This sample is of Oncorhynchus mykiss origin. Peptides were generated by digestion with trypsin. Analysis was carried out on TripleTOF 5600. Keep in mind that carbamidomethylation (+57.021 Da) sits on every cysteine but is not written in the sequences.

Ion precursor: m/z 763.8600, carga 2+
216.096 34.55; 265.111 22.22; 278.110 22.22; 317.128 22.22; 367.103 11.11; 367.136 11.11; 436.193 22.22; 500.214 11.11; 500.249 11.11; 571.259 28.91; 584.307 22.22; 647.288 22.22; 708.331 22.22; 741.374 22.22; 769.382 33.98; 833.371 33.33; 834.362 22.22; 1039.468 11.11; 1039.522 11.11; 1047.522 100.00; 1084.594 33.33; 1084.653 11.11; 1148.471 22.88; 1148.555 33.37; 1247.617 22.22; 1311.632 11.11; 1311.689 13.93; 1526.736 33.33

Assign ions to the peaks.
216.096  b(2)
500.249  y(4)
647.288  y(5)
769.382  y(7)-CH4SO
833.371  y(7)
1047.522  y(9)
1148.555  y(10)
1311.632  y(11)

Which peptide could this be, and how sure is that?
NTYTTLSVM[Oxidation]HSEK
Match probability: 99%

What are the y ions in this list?
y4, y5, y7, y9, y10 and y11.